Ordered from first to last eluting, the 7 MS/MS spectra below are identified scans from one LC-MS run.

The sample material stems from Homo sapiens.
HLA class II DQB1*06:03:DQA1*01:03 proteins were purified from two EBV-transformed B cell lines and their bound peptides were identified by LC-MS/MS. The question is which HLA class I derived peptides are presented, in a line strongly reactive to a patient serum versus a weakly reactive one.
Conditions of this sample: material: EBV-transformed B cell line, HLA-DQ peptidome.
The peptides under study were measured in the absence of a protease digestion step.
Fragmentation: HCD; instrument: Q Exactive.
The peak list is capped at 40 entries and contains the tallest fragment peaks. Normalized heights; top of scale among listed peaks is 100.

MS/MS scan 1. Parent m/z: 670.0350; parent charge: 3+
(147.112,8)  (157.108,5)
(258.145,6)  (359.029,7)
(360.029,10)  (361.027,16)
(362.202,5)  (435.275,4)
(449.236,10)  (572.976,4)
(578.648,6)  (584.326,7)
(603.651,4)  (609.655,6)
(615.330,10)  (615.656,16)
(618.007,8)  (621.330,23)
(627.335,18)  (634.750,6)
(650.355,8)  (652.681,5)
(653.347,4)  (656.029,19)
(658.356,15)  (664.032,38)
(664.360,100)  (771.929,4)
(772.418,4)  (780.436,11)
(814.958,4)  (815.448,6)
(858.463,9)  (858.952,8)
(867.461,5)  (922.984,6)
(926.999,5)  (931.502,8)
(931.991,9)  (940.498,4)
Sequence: RRLSSLRASTSKSESSQK - very likely, 90%
Formula: C80H146N30O30 | Monoisotopic mass: 2007.0821 Da | Backbone bonds with an ion: 6 of 17
Interpreted peaks: {"y1": 147.112, "y3": 362.202, "y4": 449.236, "b2++": 157.108, "b7++": 435.275, "b14++": 780.436, "b16++": 867.461, "b17++": 931.502, "y2-NH3": 258.145, "b14-NH3++": 771.929, "b15-NH3++": 815.448, "b16-H2O++": 858.463, "b16-NH3++": 858.952, "b17-NH3++": 922.984, "p-H2O+++": 664.032, "p-NH3+++": 664.360}

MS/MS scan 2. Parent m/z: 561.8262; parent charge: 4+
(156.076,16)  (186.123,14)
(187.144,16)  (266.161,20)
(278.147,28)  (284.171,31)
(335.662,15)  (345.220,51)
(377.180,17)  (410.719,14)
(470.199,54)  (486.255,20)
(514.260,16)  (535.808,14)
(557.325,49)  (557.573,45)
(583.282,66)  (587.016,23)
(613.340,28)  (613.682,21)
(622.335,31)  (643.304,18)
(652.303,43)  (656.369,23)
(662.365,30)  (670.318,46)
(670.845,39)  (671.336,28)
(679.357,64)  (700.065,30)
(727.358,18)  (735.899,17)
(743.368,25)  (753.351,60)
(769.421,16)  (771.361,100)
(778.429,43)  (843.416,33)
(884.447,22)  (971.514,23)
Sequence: EKIDRRSGKKLEDGPKFLK - very likely, 90%
Formula: C99H170N30O29 | Monoisotopic mass: 2243.2750 Da | Backbone bonds with an ion: 6 of 18
Interpreted peaks: {"y6++": 345.220, "y15+++": 587.016, "b4": 486.255, "b9++": 535.808, "b13++": 778.429, "b16+++": 613.340, "b17+++": 662.365, "b18+++": 700.065, "b13-H2O++": 769.421, "p-H2O++++": 557.325, "p-NH3++++": 557.573}

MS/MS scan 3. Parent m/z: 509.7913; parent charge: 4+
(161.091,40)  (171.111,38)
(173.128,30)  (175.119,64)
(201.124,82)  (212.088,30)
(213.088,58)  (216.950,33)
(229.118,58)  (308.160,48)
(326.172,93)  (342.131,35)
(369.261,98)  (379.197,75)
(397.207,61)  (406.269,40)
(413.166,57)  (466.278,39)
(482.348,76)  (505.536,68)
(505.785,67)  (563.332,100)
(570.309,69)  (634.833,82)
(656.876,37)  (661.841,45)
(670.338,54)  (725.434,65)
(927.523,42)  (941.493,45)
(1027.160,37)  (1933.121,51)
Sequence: RLVIQDKNKYNTPKYR - very likely, 90%
Formula: C91H150N28O25 | Monoisotopic mass: 2035.1327 Da | Backbone bonds with an ion: 7 of 15
Interpreted peaks: {"y1": 175.119, "y3": 466.278, "y4": 563.332, "y7": 941.493, "b3": 369.261, "b4": 482.348, "b6": 725.434, "p-NH3++++": 505.536, "p-NH3++++ isotope": 505.785}

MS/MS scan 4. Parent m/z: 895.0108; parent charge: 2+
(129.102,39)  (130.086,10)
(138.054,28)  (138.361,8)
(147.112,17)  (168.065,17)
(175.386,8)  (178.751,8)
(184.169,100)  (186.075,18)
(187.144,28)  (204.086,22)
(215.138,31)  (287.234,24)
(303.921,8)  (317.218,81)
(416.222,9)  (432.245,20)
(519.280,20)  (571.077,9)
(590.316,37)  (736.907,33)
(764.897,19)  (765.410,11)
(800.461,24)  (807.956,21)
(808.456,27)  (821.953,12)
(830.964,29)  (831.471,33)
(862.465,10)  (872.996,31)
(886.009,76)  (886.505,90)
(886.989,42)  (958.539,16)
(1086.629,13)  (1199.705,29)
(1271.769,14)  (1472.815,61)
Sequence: TLVTRTQGTKIASDGLK - near certain, 99%
Formula: C76H137N23O26 | Monoisotopic mass: 1788.0105 Da | Backbone bonds with an ion: 10 of 16
Interpreted peaks: {"y1": 147.112, "y3": 317.218, "y4": 432.245, "y5": 519.280, "y6": 590.316, "b2": 215.138, "b7": 800.461, "b9": 958.539, "b10": 1086.629, "b11": 1199.705, "b14": 1472.815, "b14++": 736.907, "b15++": 765.410, "b16++": 821.953, "y1-H2O": 129.102, "y1-NH3": 130.086, "a2": 187.144, "p-H2O++": 886.009, "p-NH3++": 886.505}

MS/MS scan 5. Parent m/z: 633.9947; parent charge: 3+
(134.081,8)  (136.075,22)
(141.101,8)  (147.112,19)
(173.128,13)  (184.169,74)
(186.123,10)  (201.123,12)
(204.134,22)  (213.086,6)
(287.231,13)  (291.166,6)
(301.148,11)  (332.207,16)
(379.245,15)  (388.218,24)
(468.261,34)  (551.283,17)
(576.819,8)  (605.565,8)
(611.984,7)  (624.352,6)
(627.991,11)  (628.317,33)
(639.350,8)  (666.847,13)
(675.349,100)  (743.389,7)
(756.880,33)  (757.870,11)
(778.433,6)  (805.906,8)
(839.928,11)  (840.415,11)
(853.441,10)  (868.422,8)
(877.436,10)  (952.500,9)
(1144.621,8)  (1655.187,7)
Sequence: [Acetyl]-SKRHRLDLGEDYPSGK - very likely, 90%
Formula: C81H130N26O27 | Monoisotopic mass: 1898.9599 Da | Backbone bonds with an ion: 6 of 15
Interpreted peaks: {"y1": 147.112, "y2": 204.134, "y3": 291.166, "y4": 388.218, "y5": 551.283, "b7++": 468.261, "b11++": 675.349, "b12++": 756.880, "b15++": 877.436, "y2-H2O": 186.123, "b14-NH3++": 840.415, "b15-H2O++": 868.422, "p-H2O+++": 627.991, "p-NH3+++": 628.317, "immonium Y": 136.075}

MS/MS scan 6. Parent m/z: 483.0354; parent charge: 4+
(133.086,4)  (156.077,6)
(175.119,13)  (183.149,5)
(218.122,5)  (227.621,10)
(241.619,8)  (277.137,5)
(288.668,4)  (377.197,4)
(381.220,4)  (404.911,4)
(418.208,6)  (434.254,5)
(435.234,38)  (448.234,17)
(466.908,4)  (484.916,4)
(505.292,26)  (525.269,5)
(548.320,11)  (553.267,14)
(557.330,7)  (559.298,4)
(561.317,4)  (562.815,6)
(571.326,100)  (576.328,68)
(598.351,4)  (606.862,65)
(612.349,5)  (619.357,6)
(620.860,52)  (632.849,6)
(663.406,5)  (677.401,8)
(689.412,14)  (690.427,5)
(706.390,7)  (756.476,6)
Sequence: KRKREELSNVLAAMRK - very likely, 90%
Formula: C81H149N29O23S | Monoisotopic mass: 1928.1102 Da | Backbone bonds with an ion: 5 of 15
Interpreted peaks: {"y3": 434.254, "y4": 505.292, "y5": 576.328, "y5++": 288.668, "y6": 689.412, "b9++": 571.326, "b9+++": 381.220, "b10++": 620.860, "b11++": 677.401, "y5-NH3": 559.298, "b9-NH3++": 562.815, "b10-NH3++": 612.349}

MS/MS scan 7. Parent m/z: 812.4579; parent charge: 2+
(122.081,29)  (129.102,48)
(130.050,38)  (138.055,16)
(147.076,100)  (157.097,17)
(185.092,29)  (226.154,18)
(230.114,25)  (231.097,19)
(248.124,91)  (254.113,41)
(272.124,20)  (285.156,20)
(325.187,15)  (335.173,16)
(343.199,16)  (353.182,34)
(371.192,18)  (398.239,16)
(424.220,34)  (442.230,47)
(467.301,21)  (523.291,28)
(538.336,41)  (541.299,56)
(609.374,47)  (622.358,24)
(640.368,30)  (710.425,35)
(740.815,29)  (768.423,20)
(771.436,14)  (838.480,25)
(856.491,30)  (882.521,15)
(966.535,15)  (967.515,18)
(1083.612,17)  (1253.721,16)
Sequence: SPSVAVVQPKAAVAATQ - near certain, 99%
Formula: C71H122N20O23 | Monoisotopic mass: 1622.8992 Da | Backbone bonds with an ion: 9 of 16
Interpreted peaks: {"y1": 147.076, "y2": 248.124, "y9": 856.491, "y11": 1083.612, "y13": 1253.721, "b2": 185.092, "b3": 272.124, "b4": 371.192, "b5": 442.230, "b6": 541.299, "b7": 640.368, "b8": 768.423, "y1-NH3": 130.050, "y2-H2O": 230.114, "y2-NH3": 231.097, "y9-H2O": 838.480, "y10-H2O": 966.535, "y10-NH3": 967.515, "b3-H2O": 254.113, "b4-H2O": 353.182, "b5-H2O": 424.220, "b6-H2O": 523.291, "b7-H2O": 622.358, "a2": 157.097, "a4": 343.199, "internal-PK": 226.154, "internal-VQP": 325.187, "internal-AVVQ": 398.239, "internal-PKAAV": 467.301, "internal-PKAAVA": 538.336}